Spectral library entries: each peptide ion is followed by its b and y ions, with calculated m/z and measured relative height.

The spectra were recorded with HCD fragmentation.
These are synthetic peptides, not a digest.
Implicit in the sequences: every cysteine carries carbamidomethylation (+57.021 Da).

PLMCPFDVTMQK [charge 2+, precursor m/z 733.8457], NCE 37
147.113/130 = y1
211.144/1000 = b2
275.171/150 = y2
342.185/170 = b3
406.212/160 = y3
483.242/20 = y8^2
502.215/120 = b4
507.260/280 = y4
563.257/20 = y9^2
599.268/20 = b5
606.328/130 = y5
721.355/100 = y6
746.336/20 = b6
861.363/80 = b7
868.423/70 = y7
965.476/310 = y8
1125.507/80 = y9
1256.547/50 = y10

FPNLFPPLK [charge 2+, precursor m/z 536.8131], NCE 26
147.113/80 = y1
245.128/100 = b2
260.197/10 = y2
357.250/40 = y3
359.171/50 = b3
414.753/20 = y7^2
454.302/360 = y4
463.279/1000 = y8^2
472.255/120 = b4
601.371/230 = y5
619.324/100 = b5
714.455/110 = y6
716.377/30 = b6
828.498/310 = y7
925.551/90 = y8
926.513/80 = b8

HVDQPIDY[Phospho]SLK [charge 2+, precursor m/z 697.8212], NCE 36
147.113/420 = y1
237.135/1000 = b2
260.197/160 = y2
347.229/170 = y3
352.162/320 = b3
480.220/390 = b4
577.273/30 = b5
590.259/440 = y4
690.357/150 = b6
705.286/430 = y5
805.384/220 = b7
818.370/80 = y6
915.422/840 = y7
1048.414/60 = b8
1135.446/110 = b9
1158.508/350 = y9
1257.576/120 = y10

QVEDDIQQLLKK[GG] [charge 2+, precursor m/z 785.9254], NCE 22
228.134/390 = b2
261.156/770 = y1
357.177/200 = b3
389.251/1000 = y2
472.204/90 = b4
502.335/520 = y3
587.231/160 = b5
607.841/80 = y9^2
615.419/360 = y4
672.362/280 = y10^2
700.315/160 = b6
721.896/160 = y11^2
743.477/400 = y5
828.373/130 = b7
871.536/660 = y6
956.432/140 = b8
984.620/270 = y7
1069.516/250 = b9
1099.647/200 = y8
1182.600/490 = b10
1214.674/330 = y9
1310.695/300 = b11
1343.717/840 = y10

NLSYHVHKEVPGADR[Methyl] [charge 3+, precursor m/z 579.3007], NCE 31
189.135/190 = y1
228.134/200 = b2
265.140/300 = y5^2
314.674/10 = y6^2
315.166/40 = b3
432.220/130 = y4
443.243/80 = y8^2
490.259/60 = b8^2
511.773/120 = y9^2
529.273/980 = y5
554.780/170 = b9^2
561.307/80 = y10^2
604.315/120 = b10^2
615.289/50 = b5
628.341/170 = y6
629.836/180 = y11^2
711.368/170 = y12^2
714.357/50 = b6
754.884/1000 = y13^2
757.384/240 = y7
811.426/70 = y14^2
851.416/50 = b7
885.479/140 = y8
1022.538/220 = y9
1121.606/50 = y10
1207.622/50 = b10

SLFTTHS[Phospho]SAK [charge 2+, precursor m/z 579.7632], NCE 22
147.113/140 = y1
201.123/470 = b2
218.150/30 = y2
305.182/60 = y3
348.192/190 = b3
406.171/40 = y7^2
449.239/80 = b4
472.180/80 = y4
479.705/1000 = y8^2
536.247/100 = y9^2
609.239/120 = y5
687.346/40 = b6
710.287/210 = y6
811.335/410 = y7
854.344/30 = b7
941.376/30 = b8
958.403/420 = y8
1012.414/70 = b9

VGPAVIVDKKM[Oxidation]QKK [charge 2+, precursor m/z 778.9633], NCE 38
147.113/60 = y1
157.097/40 = b2
254.150/370 = b3
275.208/170 = y2
325.187/1000 = b4
403.266/80 = y3
424.255/360 = b5
537.340/140 = b6
550.302/210 = y4
567.339/80 = y9^2
616.873/70 = y10^2
678.397/100 = y5
700.918/100 = y12^2
729.429/160 = y13^2
806.492/230 = y6
921.519/190 = y7
1020.587/310 = y8
1133.671/260 = y9
1232.740/80 = y10
1303.777/50 = y11